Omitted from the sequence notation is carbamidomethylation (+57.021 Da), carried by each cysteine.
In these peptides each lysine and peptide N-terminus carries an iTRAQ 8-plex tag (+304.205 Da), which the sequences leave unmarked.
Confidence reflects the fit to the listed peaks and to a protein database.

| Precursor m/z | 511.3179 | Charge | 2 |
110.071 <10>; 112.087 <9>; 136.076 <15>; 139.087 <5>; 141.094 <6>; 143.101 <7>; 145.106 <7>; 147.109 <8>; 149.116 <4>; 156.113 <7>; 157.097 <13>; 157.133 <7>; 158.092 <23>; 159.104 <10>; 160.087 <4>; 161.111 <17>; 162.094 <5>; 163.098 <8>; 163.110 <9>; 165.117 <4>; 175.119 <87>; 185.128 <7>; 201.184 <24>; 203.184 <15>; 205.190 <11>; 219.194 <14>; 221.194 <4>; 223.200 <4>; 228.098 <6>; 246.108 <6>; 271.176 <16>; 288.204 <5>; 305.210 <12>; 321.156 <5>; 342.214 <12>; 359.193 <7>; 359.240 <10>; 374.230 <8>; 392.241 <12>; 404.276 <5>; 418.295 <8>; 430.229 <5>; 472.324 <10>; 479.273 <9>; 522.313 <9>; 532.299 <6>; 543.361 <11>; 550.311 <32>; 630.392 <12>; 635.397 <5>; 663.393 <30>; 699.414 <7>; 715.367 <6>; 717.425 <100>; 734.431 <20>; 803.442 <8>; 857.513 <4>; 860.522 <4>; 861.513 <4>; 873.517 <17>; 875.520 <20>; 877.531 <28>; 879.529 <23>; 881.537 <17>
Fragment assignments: {"175.12": "y1", "288.20": "y2", "359.24": "y3", "472.32": "y4", "543.36": "y5", "630.39": "y6", "392.24": "b1", "479.27": "b2", "550.31": "b3", "663.39": "b4", "734.43": "b5", "158.09": "y1-NH3", "271.18": "y2-NH3", "342.21": "y3-NH3", "532.30": "b3-H2O", "522.31": "a3", "635.40": "a4", "112.09": "immonium R-NH3", "305.21": "whole tag"}
Possible identities:
1. SSALALR 99%
Modifications: only the fixed ones | Precursor mass error: -2.2 ppm | Explained intensity: 39% | Cleavages seen: 6 of 6 | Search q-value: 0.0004 | Protein match: 2-oxoacid dehydrogenase acyltransferase catalytic domain-containing protein (PTTT1_LOCUS40172, A0A8J9TUD3) | Location: 85-91 | Observed mass: 1020.621 Da | Residues whose order the peaks leave open: none

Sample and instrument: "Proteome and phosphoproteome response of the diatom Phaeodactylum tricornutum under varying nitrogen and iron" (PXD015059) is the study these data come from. The sample is from Phaeodactylum tricornutum. Conditions of this sample: material: cells. Digestion was done with trypsin. The experiment used LTQ Orbitrap Velos as its mass spectrometer.